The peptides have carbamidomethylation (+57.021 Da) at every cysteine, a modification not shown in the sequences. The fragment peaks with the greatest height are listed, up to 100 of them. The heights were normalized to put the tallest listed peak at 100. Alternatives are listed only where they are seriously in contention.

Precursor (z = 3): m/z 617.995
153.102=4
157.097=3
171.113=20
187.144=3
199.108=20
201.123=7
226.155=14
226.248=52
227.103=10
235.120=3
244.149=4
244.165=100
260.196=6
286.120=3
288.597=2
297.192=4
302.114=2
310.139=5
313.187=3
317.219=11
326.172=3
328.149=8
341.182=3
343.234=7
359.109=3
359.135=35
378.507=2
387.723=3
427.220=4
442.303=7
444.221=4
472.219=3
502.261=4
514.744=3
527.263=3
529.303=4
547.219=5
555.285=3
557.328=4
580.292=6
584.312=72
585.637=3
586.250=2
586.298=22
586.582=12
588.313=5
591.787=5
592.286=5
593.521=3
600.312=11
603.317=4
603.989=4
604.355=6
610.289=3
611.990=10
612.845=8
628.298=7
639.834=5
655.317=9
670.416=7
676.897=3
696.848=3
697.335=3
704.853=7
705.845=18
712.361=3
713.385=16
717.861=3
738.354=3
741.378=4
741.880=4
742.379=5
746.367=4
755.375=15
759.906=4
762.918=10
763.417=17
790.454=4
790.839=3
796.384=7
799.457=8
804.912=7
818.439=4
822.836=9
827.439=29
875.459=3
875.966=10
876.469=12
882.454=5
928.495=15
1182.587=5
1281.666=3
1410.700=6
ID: TPEVNSPAKEEIDVVPK - 99%
PTMs: none | Chemical formula: C81H134N20O29 | Precursor neutral mass: 1850.963 Da | Stretches of unproven order: N5-S6, P7-A8, P16-K17
Identified fragments: 171.113 a(2), 199.108 b(2), 226.155 y(2)-H2O, 227.103 internal-PE, 244.165 y(2), 297.192 internal-PAK, 310.139 b(3)-H2O, 326.172 internal-PEV, 328.149 b(3), 343.234 y(3), 427.220 b(4), 442.303 y(4), 527.263 b(10) 2+, 557.328 y(5), 584.312 y(16) 3+, 591.787 b(11) 2+, 592.286 b(11) 2+ 13C, 610.289 b(6)-H2O, 611.990 precursor-H2O 3+, 612.845 y(11) 2+, 628.298 b(6), 670.416 y(6), 697.335 b(13)-NH3 2+, 705.845 b(13) 2+, 713.385 y(13) 2+, 746.367 b(14)-H2O 2+, 755.375 b(14) 2+, 762.918 y(14) 2+, 763.417 y(14) 2+ 13C, 796.384 b(8), 799.457 y(7), 804.912 b(15) 2+, 818.439 y(15)-H2O 2+, 827.439 y(15) 2+, 875.966 y(16) 2+, 876.469 y(16) 2+ 13C, 928.495 y(8)

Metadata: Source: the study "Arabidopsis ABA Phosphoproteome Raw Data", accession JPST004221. The sample derives from Arabidopsis thaliana. Sample details: strain: Col-0; genotype: wild type; material: root; treatment: abscisic acid (ABA); dose: 50 µM; time: 0 min; extract: phosphopeptide enrichment (HAMMOC). The peptides result from digestion with trypsin. Spectra were recorded on Q Exactive using HCD fragmentation.